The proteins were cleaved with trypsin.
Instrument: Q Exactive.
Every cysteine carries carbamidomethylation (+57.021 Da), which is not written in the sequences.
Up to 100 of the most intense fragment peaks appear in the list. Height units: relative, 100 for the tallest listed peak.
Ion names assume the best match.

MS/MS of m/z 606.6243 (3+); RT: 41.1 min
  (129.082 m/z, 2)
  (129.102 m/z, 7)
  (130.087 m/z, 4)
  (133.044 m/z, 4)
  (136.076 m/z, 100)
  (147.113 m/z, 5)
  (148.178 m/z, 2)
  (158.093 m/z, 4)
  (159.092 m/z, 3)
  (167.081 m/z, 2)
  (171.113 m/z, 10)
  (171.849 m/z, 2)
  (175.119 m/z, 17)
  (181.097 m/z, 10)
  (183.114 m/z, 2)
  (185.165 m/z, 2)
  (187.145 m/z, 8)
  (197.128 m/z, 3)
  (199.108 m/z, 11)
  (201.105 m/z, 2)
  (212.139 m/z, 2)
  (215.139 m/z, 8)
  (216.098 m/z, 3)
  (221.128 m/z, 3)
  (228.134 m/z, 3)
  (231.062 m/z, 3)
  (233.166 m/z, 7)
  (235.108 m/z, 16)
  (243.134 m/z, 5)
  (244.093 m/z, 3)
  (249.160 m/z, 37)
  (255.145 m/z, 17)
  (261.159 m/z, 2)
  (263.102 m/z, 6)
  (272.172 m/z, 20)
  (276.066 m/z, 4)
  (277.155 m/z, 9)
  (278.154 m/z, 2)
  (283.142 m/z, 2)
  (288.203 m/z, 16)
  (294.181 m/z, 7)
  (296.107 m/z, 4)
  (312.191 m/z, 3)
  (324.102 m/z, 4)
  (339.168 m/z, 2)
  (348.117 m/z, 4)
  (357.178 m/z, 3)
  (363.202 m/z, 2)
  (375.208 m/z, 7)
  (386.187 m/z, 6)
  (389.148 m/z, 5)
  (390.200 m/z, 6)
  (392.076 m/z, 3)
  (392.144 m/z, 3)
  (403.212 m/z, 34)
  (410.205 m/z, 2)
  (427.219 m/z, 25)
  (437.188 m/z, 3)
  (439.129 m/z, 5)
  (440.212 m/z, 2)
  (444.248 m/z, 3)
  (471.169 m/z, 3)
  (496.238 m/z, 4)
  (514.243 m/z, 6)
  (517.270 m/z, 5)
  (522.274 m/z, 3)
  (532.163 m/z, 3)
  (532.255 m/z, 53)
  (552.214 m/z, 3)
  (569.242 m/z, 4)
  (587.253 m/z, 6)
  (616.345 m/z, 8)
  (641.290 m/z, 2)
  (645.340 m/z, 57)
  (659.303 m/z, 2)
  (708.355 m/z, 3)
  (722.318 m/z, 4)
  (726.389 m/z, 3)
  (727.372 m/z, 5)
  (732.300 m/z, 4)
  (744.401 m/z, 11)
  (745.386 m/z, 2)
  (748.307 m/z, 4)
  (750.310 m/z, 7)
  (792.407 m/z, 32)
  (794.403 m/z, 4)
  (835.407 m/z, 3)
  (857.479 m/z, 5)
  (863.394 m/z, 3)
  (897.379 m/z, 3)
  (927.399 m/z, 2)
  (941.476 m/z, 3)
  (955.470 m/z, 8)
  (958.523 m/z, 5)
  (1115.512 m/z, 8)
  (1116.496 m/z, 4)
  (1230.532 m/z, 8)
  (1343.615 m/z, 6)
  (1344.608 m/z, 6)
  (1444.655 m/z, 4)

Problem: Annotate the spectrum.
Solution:
  175.119 y1 +R
  272.172 y2 +P
  403.212 y3 +M
  532.255 y4 +E
  645.340 y5 +L
  792.407 y6 +F
  955.470 y7 +Y
  1115.512 y8 +C
  1230.532 y9 +D
  1343.615 y10 +L
  1444.655 y11 +T
  277.155 b2 +LY
  863.394 b7
  158.093 y1-NH3
  255.145 y2-NH3
  386.187 y3-NH3
  514.243 y4-H2O
  249.160 a2
  835.407 a7
  171.113 internal PT-CO
  181.097 internal PT-H2O
  187.145 internal TL-CO
  197.128 internal TL-H2O
  199.108 internal PT
  215.139 internal TL
  233.166 internal FL-CO
  243.134 internal LE
  261.159 internal FL
  276.066 internal DC
  294.181 internal PTL-H2O
  296.107 internal CY-CO
  312.191 internal PTL
  324.102 internal CY
  389.148 internal LDC
  390.200 internal FLE
  427.219 internal PTLD
  439.129 internal DCY
  471.169 internal CYF
  552.214 internal LDCY
  587.253 internal PTLDC
  750.310 internal PTLDCY
  133.044 Imm-C(cam)
  136.076 Imm-Y
  1344.608 y10 isotope

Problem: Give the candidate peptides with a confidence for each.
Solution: LYPTLDCYFLEMPR
Probability: 99%

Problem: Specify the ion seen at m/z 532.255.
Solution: Peak m/z 532.255 -> y4: the last 4 residues (EMPR), charge 1+.

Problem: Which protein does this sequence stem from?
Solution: 40S ribosomal protein S8 (M513_07452, A0A085M3F9), residues 1038 to 1051 (other genes whose proteins hold it: 1).